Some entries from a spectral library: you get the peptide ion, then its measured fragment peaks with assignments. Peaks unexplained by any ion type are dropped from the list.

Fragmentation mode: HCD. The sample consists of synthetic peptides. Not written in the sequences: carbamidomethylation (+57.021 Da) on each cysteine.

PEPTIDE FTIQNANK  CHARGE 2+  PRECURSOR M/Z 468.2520
120.081	64	immonium F
129.102	15	y1-H2O
130.086	7	y1-NH3
147.113	16	y1
187.144	6	internal-TI-CO
215.138	7	internal-TI
221.128	54	a2
231.112	13	b2-H2O
242.150	7	internal-IQ
249.123	53	b2
261.156	11	y2
332.192	5	y3
344.194	30	y6^2+
446.236	21	y4
459.244	19	prec-H2O^2+
557.268	10	y5-NH3
574.294	48	y5
670.351	7	y6-NH3
687.378	100	y6
770.412	4	y7-H2O
788.426	43	y7
Est. probability: 99%

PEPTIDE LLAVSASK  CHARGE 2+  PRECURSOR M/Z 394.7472
199.180	53	a2
227.175	30	b2
234.145	2	y2
298.212	5	b3
305.182	1	y3
338.205	3	y7^2+
392.214	7	y4
491.282	9	y5
562.319	100	y6
675.403	17	y7
Est. probability: 99%

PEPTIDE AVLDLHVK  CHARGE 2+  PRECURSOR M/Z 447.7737
130.087	1	y1-NH3
143.118	84	a2
147.113	5	y1
171.113	63	b2
246.181	4	y2
284.197	6	b3
362.721	40	y6^2+
383.240	3	y3
399.224	2	b4
412.256	15	y7^2+
438.768	1	prec-H2O^2+
479.261	2	internal-LDLH
496.325	10	y4
611.352	26	y5
649.369	2	b6
706.428	1	y6-H2O
724.435	100	y6
748.437	3	b7
823.507	1	y7
Est. probability: 99%

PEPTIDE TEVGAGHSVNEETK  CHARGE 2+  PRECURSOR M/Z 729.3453
110.071	5	immonium H
129.102	10	y1-H2O
130.086	9	y1-NH3
147.112	19	y1
203.102	45	a2
213.087	5	b2-H2O
230.150	7	y2-H2O
231.097	100	b2
248.160	42	y2
359.195	7	y3-H2O
377.205	7	y3
387.188	7	b4
463.218	6	y8-H2O^2+
472.228	11	y8^2+
500.738	15	y9^2+
506.248	6	y4
527.254	7	y10-H2O^2+
536.256	10	y10^2+
555.759	9	y11-H2O^2+
564.767	53	y11^2+
605.298	17	y12-H2O^2+
614.301	64	y12^2+
620.289	25	y5
624.305	6	a7
652.304	14	b7
719.356	17	y6
720.347	21	prec-H2O^2+
720.839	9	prec-NH3^2+
739.342	9	b8
788.381	6	y7-H2O
806.385	37	y7
925.428	6	y8-H2O
943.443	27	y8
952.443	8	b10
1000.466	41	y9
1063.489	6	b11-H2O
1071.495	12	y10
1081.490	12	b11
1110.500	6	y11-H2O
1128.529	47	y11
1227.584	19	y12
Est. probability: 99%

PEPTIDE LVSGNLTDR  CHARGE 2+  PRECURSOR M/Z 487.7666
175.119	1	y1
185.165	45	a2
213.160	36	b2
300.192	3	b3
381.690	4	y7^2+
391.193	4	y3
431.225	3	y8^2+
478.762	14	prec-H2O^2+
504.277	2	y4
618.320	2	y5
675.341	7	y6
762.373	100	y7
861.443	4	y8
Est. probability: 99%